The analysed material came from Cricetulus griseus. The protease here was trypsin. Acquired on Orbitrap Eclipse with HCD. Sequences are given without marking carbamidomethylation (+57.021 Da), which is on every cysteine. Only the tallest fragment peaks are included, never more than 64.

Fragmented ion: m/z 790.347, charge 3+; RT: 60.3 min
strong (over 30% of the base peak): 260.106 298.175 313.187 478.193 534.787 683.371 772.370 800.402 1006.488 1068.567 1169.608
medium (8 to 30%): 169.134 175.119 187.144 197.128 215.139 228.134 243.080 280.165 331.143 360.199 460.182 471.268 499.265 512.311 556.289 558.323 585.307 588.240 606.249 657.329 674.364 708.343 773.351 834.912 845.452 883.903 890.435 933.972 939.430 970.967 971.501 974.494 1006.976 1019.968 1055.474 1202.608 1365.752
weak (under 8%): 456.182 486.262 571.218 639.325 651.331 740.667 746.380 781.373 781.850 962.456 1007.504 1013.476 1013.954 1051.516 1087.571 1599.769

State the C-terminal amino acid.
Arginine [R].

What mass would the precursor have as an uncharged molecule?
That works out to 2368.019 Da: (m/z − 1.00728) × 3.

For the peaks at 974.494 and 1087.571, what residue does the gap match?
A difference of 113.077 is observed; it matches leucine or isoleucine (L/I), residue mass 113.084.

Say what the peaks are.
y1 = 175.12, b2-17 = 243.08, b2 = 260.11, b3 = 331.14, y3 = 360.20, y5-17 = 585.31, y11^2 = 651.33, y14^2 = 800.40, y15-98^2 = 834.91, y7 = 845.45, y15^2 = 883.90, y16-17^2 = 939.43, y18-98^2 = 970.97, y8 = 974.49, y19-98^2 = 1006.49, y18^2 = 1019.97, y19^2 = 1055.47, y9 = 1087.57, y10 = 1202.61, y14 = 1599.77

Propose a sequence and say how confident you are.
MQAGSQS(ph)PSNVDLEDKEIGQR (confidence 99%)

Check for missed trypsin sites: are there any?
Uncut after K16; total 1.